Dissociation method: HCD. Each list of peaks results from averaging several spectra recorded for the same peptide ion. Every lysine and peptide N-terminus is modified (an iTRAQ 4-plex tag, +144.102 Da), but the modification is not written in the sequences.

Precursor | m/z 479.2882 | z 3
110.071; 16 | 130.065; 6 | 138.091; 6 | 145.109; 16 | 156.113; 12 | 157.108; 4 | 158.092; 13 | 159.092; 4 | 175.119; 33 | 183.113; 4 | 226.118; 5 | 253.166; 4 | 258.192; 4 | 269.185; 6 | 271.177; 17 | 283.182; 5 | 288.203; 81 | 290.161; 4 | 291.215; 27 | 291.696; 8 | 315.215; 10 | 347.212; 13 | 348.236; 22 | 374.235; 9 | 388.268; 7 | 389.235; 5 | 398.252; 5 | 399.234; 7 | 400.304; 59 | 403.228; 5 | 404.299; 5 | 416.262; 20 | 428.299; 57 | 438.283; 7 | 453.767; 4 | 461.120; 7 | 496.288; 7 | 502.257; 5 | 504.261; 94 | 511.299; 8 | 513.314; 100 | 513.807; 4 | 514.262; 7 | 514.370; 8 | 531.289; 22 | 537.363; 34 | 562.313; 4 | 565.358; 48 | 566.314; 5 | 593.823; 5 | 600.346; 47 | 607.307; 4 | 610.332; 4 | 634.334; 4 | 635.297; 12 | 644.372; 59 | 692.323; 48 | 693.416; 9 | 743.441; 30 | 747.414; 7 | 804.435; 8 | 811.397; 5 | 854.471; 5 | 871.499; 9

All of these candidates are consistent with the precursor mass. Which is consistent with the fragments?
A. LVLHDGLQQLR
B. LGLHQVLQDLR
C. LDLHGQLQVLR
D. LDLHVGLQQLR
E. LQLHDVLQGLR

B

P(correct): 0.99
Peaks accounted for:
imm. H: 110.071
tag ion: 145.109
y1-18: 157.108
y1-17: 158.092
y1: 175.119
b1: 258.192
y2-17: 271.177
b4^2: 283.182
y2: 288.203
b2: 315.215
b5^2: 347.212
a3: 400.304
y3: 403.228
b3: 428.299
y4-17: 514.262
y4: 531.289
a4: 537.363
b4: 565.358
b9-17^2: 566.314
y5: 644.372
b5: 693.416
y6: 743.441
y7-17: 854.471
y7: 871.499